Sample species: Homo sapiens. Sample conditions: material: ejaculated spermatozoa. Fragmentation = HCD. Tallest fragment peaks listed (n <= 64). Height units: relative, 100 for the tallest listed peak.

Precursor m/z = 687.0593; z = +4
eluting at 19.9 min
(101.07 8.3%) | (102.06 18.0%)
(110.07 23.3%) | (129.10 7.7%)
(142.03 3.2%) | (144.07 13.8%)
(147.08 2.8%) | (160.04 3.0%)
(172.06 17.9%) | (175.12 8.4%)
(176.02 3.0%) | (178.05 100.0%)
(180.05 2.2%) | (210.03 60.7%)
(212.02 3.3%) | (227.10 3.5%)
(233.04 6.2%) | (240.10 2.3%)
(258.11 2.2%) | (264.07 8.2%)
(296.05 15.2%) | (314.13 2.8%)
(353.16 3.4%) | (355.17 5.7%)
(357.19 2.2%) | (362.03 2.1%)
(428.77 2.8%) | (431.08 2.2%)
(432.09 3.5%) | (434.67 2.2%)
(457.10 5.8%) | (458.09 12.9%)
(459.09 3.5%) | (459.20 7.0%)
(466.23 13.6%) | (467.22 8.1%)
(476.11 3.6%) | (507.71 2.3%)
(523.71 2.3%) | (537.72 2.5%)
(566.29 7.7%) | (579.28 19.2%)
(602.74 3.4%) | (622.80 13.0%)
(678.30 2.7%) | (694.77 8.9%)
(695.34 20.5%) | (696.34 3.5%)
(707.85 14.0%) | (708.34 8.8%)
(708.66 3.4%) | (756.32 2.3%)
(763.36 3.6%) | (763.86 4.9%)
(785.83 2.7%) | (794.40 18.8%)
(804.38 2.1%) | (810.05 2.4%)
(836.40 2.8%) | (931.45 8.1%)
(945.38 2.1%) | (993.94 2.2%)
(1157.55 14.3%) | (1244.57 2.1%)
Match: (carb)-QEQGHHGQEEQGLSPEHVEVYER
P(correct): 99%
Mods: carbamylation on the N-terminus; Molecular formula: C114H169N37O43; Intensity explained: 40%; Organism: Homo sapiens; Neutral mass: 2744.208 Da; Residues whose order the peaks leave open: Q1-Q8, E10-Q11, P15-E16, Y21-E22
Peaks accounted for: [(175.12, "y1"), (467.22, "y3"), (566.29, "y4"), (695.34, "y5"), (794.40, "y6"), (931.45, "y7"), (466.23, "y7 2+"), (1157.55, "y9"), (579.28, "y9 2+"), (1244.57, "y10"), (622.80, "y10 2+"), (707.85, "y12 2+"), (836.40, "y14 2+"), (945.38, "b8"), (537.72, "b9 2+"), (694.77, "b12 2+"), (678.30, "y5-NH3"), (763.36, "y13-NH3 2+"), (785.83, "b14-H2O 2+"), (314.13, "internal SPE"), (101.07, "imm. Q"), (102.06, "imm. E"), (110.07, "imm. H"), (763.86, "y13-NH3 2+ M+1")]